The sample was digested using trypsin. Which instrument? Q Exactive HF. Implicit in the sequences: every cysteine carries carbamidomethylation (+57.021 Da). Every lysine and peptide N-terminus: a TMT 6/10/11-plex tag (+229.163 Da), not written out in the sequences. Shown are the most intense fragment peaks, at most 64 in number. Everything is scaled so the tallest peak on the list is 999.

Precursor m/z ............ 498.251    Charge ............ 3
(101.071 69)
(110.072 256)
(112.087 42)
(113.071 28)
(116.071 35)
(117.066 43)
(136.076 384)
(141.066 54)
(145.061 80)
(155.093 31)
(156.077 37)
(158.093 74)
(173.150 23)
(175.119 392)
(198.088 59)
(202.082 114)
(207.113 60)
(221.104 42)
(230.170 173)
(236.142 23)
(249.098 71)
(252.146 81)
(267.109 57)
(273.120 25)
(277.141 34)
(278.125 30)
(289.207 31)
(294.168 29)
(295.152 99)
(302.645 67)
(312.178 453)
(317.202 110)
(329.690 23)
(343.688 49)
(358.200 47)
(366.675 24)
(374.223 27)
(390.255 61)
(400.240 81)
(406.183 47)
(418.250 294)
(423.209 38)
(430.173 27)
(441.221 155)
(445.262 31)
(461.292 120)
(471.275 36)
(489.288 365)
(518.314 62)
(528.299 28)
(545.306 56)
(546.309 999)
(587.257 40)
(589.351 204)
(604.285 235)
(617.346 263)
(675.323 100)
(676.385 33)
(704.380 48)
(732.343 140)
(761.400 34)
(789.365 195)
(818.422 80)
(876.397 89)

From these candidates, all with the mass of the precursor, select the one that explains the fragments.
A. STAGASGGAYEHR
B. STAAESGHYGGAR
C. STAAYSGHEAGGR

It is A, STAGASGGAYEHR.

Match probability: 99%
Peak annotations: 110.072 immonium H | 112.087 immonium R-NH3 | 117.066 int SG-CO | 136.076 immonium Y | 145.061 int SG | 158.093 y1-NH3 | 175.119 y1 | 202.082 int SGG | 230.170 tag ion | 249.098 int EH-H2O | 267.109 int EH | 273.120 int GASG | 289.207 a1 | 294.168 y2-H2O | 295.152 y2-NH3 | 302.645 y4^2+ | 312.178 y2 | 317.202 b1 | 366.675 y6^2+ | 390.255 a2 | 400.240 b2-H2O | 418.250 b2 | 423.209 y3-H2O | 430.173 int YEH | 441.221 y3 | 461.292 a3 | 471.275 b3-H2O | 489.288 b3 | 518.314 a4 | 528.299 b4-H2O | 546.309 b4 | 587.257 y4-NH3 | 589.351 a5 | 604.285 y4 | 617.346 b5 | 675.323 y5 | 676.385 a6 | 704.380 b6 | 732.343 y6 | 761.400 b7 | 789.365 y7 | 818.422 b8 | 876.397 y8